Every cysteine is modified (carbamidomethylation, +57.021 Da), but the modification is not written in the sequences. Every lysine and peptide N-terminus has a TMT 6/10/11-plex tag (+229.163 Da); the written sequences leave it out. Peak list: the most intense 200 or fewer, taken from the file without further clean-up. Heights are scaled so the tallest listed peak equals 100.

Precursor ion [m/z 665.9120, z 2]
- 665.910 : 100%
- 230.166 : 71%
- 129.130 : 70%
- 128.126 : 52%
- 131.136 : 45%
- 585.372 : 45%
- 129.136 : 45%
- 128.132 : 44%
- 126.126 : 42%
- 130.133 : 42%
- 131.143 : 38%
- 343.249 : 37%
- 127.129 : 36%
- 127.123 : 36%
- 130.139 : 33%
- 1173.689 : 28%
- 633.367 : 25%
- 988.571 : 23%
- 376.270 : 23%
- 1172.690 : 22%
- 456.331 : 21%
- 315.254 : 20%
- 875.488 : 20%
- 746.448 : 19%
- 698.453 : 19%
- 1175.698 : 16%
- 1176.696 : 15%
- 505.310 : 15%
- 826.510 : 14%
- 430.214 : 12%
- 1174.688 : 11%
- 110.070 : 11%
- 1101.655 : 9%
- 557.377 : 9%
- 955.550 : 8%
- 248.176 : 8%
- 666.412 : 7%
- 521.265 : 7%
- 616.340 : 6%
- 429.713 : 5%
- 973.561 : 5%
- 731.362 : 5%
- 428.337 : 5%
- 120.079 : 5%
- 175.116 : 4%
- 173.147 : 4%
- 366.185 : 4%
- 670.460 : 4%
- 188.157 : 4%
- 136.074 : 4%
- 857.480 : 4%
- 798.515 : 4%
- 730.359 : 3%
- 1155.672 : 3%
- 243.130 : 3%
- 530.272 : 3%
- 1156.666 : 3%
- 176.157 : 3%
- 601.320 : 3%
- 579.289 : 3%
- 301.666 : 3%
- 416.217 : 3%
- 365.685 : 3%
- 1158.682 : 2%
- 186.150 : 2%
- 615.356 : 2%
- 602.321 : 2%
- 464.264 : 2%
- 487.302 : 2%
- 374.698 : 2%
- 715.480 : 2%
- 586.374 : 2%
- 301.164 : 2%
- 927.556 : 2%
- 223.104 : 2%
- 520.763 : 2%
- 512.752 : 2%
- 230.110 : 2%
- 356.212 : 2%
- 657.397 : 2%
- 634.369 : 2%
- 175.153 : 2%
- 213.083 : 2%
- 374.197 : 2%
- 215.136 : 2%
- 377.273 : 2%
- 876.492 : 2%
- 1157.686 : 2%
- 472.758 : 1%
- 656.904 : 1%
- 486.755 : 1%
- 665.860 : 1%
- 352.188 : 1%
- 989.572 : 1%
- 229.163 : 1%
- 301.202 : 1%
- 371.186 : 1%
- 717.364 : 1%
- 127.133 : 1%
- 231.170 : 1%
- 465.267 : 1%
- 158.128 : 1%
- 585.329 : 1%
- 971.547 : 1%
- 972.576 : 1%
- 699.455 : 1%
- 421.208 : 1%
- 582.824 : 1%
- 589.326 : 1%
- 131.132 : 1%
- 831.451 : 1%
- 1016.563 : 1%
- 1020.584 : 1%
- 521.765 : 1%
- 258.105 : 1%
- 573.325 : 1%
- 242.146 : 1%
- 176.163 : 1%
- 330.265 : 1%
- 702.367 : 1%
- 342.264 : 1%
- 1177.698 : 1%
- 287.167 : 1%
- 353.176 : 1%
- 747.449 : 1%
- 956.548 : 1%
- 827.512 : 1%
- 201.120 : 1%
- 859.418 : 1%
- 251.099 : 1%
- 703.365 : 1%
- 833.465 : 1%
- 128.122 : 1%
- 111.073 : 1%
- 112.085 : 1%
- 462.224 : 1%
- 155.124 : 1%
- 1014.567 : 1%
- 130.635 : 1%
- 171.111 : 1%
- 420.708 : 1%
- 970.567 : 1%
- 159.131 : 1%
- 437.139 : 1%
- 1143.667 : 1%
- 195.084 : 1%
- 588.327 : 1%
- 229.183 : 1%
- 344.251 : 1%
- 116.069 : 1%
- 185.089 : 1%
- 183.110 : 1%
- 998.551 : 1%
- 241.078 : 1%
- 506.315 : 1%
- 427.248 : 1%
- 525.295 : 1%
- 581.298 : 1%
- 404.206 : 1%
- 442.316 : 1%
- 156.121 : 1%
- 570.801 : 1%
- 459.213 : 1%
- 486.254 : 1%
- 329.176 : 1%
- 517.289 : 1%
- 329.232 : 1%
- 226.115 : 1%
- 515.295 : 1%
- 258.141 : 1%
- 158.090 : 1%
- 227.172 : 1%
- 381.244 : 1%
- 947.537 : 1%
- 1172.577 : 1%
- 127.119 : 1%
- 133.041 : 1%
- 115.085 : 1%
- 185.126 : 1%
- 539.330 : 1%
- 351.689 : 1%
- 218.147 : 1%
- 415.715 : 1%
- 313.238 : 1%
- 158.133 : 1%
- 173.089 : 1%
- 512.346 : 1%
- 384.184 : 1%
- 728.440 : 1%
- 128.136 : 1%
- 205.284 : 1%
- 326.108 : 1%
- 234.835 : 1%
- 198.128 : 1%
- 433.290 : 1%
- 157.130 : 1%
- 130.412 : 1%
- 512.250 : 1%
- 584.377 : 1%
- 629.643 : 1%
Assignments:
m/z 126.126: tag reporter
m/z 127.119: tag reporter
m/z 127.123: tag reporter
m/z 127.129: tag reporter
m/z 127.133: tag reporter
m/z 128.122: tag reporter
m/z 128.126: tag reporter
m/z 128.132: tag reporter
m/z 128.136: tag reporter
m/z 129.130: tag reporter
m/z 129.136: tag reporter
m/z 130.133: tag reporter
m/z 130.139: tag reporter
m/z 131.132: tag reporter
m/z 131.136: tag reporter
m/z 131.143: tag reporter
m/z 215.136: internal-IE-CO
m/z 230.110: internal-QE-CO
m/z 230.166: whole tag
m/z 231.170: whole tag 13C
m/z 242.146: internal-IQ
m/z 243.130: internal-IE
m/z 258.105: internal-QE
m/z 315.254: a1+
m/z 343.249: b1+
m/z 344.251: b1+ 13C
m/z 353.176: internal-EIQ-H2O
m/z 356.212: internal-IEI
m/z 371.186: internal-EIQ
m/z 376.270: y1+
m/z 377.273: y1+ 13C
m/z 428.337: a2+
m/z 456.331: b2+
m/z 487.302: y2-H2O+
m/z 505.310: y2+
m/z 506.315: y2+ 13C
m/z 557.377: a3+
m/z 585.372: b3+
m/z 586.374: b3+ 13C
m/z 615.356: y3-H2O+
m/z 616.340: y3-NH3+
m/z 633.367: y3+
m/z 634.369: y3+ 13C
m/z 656.904: p-H2O++
m/z 657.397: p-NH3++
m/z 665.910: p++
m/z 666.412: p++ 13C
m/z 670.460: a4+
m/z 698.453: b4+
m/z 699.455: b4+ 13C
m/z 728.440: y4-H2O+
m/z 746.448: y4+
m/z 747.449: y4+ 13C
m/z 798.515: a5+
m/z 826.510: b5+
m/z 827.512: b5+ 13C
m/z 857.480: y5-H2O+
m/z 875.488: y5+
m/z 876.492: y5+ 13C
m/z 927.556: a6+
m/z 955.550: b6+
m/z 956.548: b6+ 13C
m/z 970.567: y6-H2O+
m/z 971.547: y6-NH3+
m/z 988.571: y6+
m/z 989.572: y6+ 13C
Candidate sequences:
1. LIEIQEK - 50%
2. LLEIQEK - 50%
Leucine and isoleucine cannot be told apart here.

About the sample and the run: In terms of species, the sample is from Mus musculus. The protease used was trypsin. Fragmentation by HCD; spectra measured on Orbitrap Exploris 240.